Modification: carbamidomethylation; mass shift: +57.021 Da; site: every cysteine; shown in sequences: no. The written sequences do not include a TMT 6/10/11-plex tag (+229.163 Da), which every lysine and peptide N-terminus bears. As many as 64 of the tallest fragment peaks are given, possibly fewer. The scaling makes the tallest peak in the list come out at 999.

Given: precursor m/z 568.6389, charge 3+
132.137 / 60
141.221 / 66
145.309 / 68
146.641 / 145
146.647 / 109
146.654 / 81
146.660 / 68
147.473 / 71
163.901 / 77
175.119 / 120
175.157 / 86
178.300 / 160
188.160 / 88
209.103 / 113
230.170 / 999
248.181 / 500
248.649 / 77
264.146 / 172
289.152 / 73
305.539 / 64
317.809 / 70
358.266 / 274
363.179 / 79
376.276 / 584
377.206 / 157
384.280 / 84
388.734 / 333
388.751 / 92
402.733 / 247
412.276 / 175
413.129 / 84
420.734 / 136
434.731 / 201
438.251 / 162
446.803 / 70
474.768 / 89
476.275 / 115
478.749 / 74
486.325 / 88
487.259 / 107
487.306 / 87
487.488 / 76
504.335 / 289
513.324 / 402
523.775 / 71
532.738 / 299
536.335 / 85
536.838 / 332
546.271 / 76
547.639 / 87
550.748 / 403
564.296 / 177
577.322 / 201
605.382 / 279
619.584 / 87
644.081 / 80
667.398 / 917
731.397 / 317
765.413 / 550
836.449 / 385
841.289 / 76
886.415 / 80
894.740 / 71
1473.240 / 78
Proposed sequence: M[Oxidation]VTPGHACTQK
Confidence: confident, 99%
Not ruled out: nothing close
Monoisotopic mass: 1702.8900 Da
Intensity explained: 54%
Bond coverage: 9 of 10
Observed mass: 1702.895 Da
Order not shown by the fragments: P4-G5
Annotated peaks: 376.276: y1, 504.335: y2, 605.382: y3, 765.413: y4, 836.449: y5, 487.259: y6++, 564.296: y8++, 377.206: b1, 476.275: b2, 577.322: b3, 731.397: b5, 434.731: b6++, 358.266: y1-H2O, 486.325: y2-H2O, 487.306: y2-NH3, 478.749: y6-NH3++, 412.276: b2-CH4SO, 513.324: b3-CH4SO, 667.398: b5-CH4SO, 363.179: int PGHA, 230.170: whole tag

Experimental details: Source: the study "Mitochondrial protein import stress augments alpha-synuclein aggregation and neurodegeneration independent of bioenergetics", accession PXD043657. The sample material stems from Mus musculus. Sample conditions: material: spinal cord, Triton X-100 insoluble fraction; extract: 0.5% Triton X-100 insoluble fraction. Proteolytic enzyme: trypsin. Acquisition was done on Orbitrap Fusion Lumos.